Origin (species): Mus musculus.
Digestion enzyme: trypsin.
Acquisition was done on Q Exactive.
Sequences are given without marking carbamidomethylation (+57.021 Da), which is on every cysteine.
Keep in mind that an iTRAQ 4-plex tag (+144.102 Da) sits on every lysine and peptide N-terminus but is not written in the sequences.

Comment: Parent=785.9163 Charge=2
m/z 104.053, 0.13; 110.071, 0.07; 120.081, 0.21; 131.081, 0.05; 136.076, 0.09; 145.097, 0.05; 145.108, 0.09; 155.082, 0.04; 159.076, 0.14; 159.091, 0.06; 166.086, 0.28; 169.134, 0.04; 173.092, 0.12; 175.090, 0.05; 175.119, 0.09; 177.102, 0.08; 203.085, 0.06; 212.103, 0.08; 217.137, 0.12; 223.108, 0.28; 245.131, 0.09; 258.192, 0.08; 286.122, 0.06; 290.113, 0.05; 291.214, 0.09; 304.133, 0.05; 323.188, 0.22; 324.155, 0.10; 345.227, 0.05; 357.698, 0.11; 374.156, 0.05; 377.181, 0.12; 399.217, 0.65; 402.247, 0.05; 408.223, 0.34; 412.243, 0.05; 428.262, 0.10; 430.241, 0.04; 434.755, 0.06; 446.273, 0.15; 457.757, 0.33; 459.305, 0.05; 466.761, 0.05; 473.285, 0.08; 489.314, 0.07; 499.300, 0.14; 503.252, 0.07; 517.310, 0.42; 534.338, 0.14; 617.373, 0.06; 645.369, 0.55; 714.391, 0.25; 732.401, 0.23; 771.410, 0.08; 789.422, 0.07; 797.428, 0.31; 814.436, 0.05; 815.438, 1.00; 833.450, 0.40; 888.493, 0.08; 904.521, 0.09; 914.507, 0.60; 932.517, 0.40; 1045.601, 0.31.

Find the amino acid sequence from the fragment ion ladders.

The precursor sits at m/z 785.9163 with charge 2+, so the neutral mass is 1569.818 Da.

For the y series, read from the C-terminus and start from water plus a proton (19.018):
y1 166.086: +147.068 = F
y2 223.108: +57.022 = G
y3 324.155: +101.047 = T
Taking the last y ion from MH+ leaves 1246.67 = a gap (residues unknown)

b ladder, starting at 1.007 for a proton, read from the N-terminus:
b1 258.192: +257.185 = L/I with the terminal +144.10
b2 345.227: +87.035 = S
b3 446.273: +101.046 = T
b4 517.310: +71.037 = A
b5 645.369: +128.059 = Q
b6 732.401: +87.032 = S
b7 833.450: +101.049 = T
b8 932.517: +99.067 = V
b9 1045.601: +113.084 = L/I

From b 1045.601, y 324.155 and the neutral mass: 202.08 = a gap (could be A + M, or D + S, or T + T, in either order)

Together the steps give LSTAQSTVL<202.08>TGF, with each open stretch written as its mass. Any L could be I.

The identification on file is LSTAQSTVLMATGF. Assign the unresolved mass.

202.08: MA, 202.078 by calculation
Calculated mass 1569.819 Da; observed 1569.818 Da.

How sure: near certain, 99%
Peak identities: y1 (166.086), y2 (223.108), y3 (324.155), b1 (258.192), b2 (345.227), b3 (446.273), b4 (517.310), b5 (645.369), b6 (732.401), b7 (833.450), b8 (932.517), b9 (1045.601), y4-H2O (377.181), b3-H2O (428.262), b4-H2O (499.300), b6-H2O (714.391), b7-H2O (815.438), b8-H2O (914.507), a4 (489.314), a5 (617.373), a8 (904.521), int. TG-CO (131.081), int. TA-CO (145.097), int. TA-H2O (155.082), int. TG (159.076), int. TA (173.092), int. MA-CO (175.090), int. MA (203.085), int. LM-CO (217.137), int. LM (245.131), int. MAT-H2O (286.122), int. MAT (304.133), imm(M) (104.053), imm(F) (120.081), intact tag (145.108)